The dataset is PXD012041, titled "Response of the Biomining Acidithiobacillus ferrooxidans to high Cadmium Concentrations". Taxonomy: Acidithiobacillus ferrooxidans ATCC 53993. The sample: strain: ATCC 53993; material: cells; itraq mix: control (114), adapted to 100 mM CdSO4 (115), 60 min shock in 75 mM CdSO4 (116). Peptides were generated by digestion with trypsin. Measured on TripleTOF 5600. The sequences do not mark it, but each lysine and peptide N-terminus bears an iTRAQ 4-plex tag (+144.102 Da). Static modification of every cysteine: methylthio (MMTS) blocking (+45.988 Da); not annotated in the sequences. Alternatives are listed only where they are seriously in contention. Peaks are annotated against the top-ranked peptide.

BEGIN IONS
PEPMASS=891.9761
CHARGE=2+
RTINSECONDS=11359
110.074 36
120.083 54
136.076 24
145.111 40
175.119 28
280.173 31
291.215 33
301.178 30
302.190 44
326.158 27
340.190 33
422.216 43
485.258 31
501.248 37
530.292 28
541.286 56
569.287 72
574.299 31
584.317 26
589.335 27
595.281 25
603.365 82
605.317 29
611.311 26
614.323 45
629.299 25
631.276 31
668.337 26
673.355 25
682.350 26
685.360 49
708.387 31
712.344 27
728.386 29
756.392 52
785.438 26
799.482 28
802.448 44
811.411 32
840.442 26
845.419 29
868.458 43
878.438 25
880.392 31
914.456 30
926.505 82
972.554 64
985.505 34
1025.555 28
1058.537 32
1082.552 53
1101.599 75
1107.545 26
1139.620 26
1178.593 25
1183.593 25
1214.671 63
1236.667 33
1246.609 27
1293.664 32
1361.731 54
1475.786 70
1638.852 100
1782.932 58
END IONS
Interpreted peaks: 175.119: y1 | 802.448: y6 | 972.554: y8 | 1101.599: y9 | 1214.671: y10 | 1361.731: y11 | 1475.786: y12 | 422.216: b2 | 569.287: b3 | 682.350: b4 | 811.411: b5 | 785.438: y6-NH3 | 1178.593: b9-H2O | 280.173: a1 | 541.286: a3 | 120.083: imm(F) | 136.076: imm(Y)
Sequence: YNFLEGLSQWLLR
Conf.: 99%
Precursor error: -11.8 ppm | Matched intensity: 32% | Bonds covered: 7 of 12 | Protein's organism: Acidithiobacillus ferrooxidans | Order taken from the database: G6-L7, S8-L12